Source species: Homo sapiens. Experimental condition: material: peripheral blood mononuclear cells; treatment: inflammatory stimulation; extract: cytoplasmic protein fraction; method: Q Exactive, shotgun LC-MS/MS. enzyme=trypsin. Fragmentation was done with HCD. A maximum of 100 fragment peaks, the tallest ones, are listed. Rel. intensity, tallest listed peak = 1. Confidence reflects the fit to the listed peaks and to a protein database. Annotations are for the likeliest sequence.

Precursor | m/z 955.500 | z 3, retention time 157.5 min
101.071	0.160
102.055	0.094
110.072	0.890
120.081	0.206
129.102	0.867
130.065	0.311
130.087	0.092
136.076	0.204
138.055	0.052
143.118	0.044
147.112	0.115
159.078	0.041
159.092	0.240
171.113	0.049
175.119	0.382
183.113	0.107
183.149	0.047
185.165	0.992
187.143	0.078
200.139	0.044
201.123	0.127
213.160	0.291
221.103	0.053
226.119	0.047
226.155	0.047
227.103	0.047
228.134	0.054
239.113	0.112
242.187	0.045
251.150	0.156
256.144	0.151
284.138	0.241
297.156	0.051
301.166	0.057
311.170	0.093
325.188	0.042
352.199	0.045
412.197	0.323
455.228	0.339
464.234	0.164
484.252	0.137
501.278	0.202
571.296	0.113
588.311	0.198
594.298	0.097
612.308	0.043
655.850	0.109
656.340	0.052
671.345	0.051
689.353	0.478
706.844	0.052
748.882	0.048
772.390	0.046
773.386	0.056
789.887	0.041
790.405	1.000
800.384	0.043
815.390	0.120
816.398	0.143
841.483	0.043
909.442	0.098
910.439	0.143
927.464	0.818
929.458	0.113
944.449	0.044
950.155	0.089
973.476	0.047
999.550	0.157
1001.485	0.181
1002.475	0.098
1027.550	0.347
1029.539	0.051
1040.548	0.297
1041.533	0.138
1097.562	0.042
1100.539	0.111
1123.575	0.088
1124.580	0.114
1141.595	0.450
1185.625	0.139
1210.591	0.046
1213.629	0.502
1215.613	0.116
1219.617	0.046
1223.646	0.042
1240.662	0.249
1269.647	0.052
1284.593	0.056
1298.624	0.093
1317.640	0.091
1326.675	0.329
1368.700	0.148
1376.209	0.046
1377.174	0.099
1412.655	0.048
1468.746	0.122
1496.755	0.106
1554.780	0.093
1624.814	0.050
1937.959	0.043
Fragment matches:
101.07 → Q immonium
102.06 → E immonium
110.07 → H immonium
159.08 → GT internal
159.09 → W immonium
175.12 → y1
183.11 → VT-H2O internal
185.17 → a2
200.14 → QV-CO internal
201.12 → VT internal
213.16 → b2
221.10 → HT-H2O internal
228.13 → QV internal
239.11 → HT internal
242.19 → a3
251.15 → LH internal
256.14 → WP-CO internal
284.14 → WP internal
352.20 → TLH internal
412.20 → PWQ internal
455.23 → y8-H2O^2
464.23 → y8^2
484.25 → y4-NH3
501.28 → y4
571.30 → y10^2
588.31 → y5
612.31 → PWQVT internal
655.85 → b13^2
671.35 → y6-H2O
689.35 → y6
748.88 → b14^2
772.39 → y7-H2O
773.39 → y7-NH3
790.41 → y7
841.48 → b9
909.44 → y8-H2O
910.44 → y8-NH3
927.46 → y8
999.55 → a11
1027.55 → b11
1029.54 → b19-NH3^2
1040.55 → y9
1123.58 → y10-H2O
1124.58 → y10-NH3
1141.60 → y10
1210.59 → y21-NH3^2
1213.63 → b12
1223.65 → y11-NH3
1240.66 → y11
1269.65 → y22^2
1317.64 → y24-H2O^2
1326.68 → y24^2
1368.70 → y12
1376.21 → y25^2
1496.76 → b14
1554.78 → y13
1624.81 → b15
Possible identities:
1) IVGGTASVRGEWPWQVTLHTTSPTQR [almost certain, 99%]
Modified residues: none | Molecular formula: C127H198N38O38 | Monoisotopic mass: 2863.4729 Da | Intensity explained: 72% | Organism: Homo sapiens | Neutral mass: 2863.478 Da